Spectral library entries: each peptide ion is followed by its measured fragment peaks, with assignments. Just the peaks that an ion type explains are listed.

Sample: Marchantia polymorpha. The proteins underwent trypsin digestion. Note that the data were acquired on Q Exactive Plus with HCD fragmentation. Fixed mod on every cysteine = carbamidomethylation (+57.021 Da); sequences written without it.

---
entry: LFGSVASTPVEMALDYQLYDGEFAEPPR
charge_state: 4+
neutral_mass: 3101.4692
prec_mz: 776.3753
peak_mz: [101.071,102.055,104.052,120.080,136.075,169.132,175.118,185.114,187.069,197.127,201.086,219.111,229.116,233.163,251.101,261.157,272.169,279.096,292.127,300.153,302.094,326.168,351.211,352.194,358.688,369.221,392.178,405.212,407.150,465.156,480.255,486.265,498.264,504.277,520.238,557.302,569.299,575.313,716.367,745.382,763.391,845.400,902.426,1017.453,1070.538,1088.558,1180.520,1219.579,1290.615,1293.599]
rel: [9,13,23,52,50,4,15,13,4,5,5,4,3,15,6,8,7,10,13,6,5,9,4,7,6,100,5,7,9,3,5,4,28,4,6,5,36,4,30,12,7,4,22,27,5,15,26,4,4,12]
annotation: ["Q immonium","E immonium","M immonium","F immonium","Y immonium","internal PV-CO","y1","y3++","internal GE","internal PV","internal AE","internal FA","internal VE","a2","internal DY-CO","b2","y2","internal DY","internal YQ","internal ALD","internal DGE","internal PVE","y3-H2O","y3-NH3","y6++","y3","internal LDY","b4","internal DYQ","internal YDGE","y4-H2O","b5-H2O","y4","b5","internal LDYQ","b6-H2O","y5","b6","y6","b8-H2O","b8","y7","y8","y9","b11-H2O","b11","y10","b12","b13","y11"]
P(correct): 99%

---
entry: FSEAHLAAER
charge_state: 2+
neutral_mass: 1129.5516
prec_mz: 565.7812
peak_mz: [102.055,110.071,120.081,175.119,207.113,217.097,235.107,346.139,348.692,364.149,375.198,384.210,435.188,439.725,446.239,448.734,483.244,492.246,544.253,559.319,572.246,685.322,696.375,749.414,767.411,896.452,983.478]
rel: [32,68,96,80,48,25,38,30,77,22,14,45,15,16,81,15,19,82,26,100,35,27,93,33,48,44,36]
annotation: ["E immonium","H immonium","F immonium","y1","a2","b2-H2O","b2","b3-H2O","y6++","b3","y3","y7++","b4","y8-H2O++","y4","y8++","y9-H2O++","y9++","a5","y5","b5","b6","y6","y7-H2O","y7","y8","y9"]
P(correct): 99%

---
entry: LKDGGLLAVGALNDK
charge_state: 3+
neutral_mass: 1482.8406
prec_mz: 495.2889
peak_mz: [129.102,130.086,147.113,228.135,230.076,242.151,244.130,262.143,343.160,359.156,376.182,385.218,489.267,556.344,560.305,584.340,617.325,697.425,716.392,740.463,768.461,787.432]
rel: [22,4,9,15,6,5,5,10,17,9,23,4,21,4,15,30,100,15,28,5,34,14]
annotation: ["y1-H2O","y1-NH3","y1","internal GGL","internal DGG","internal GAL","y2-H2O","y2","internal LND","y3-NH3","y3","y8-H2O++","y4","a6","y5","b6","y6","b7","y7","a8","b8","y8"]
P(correct): 99%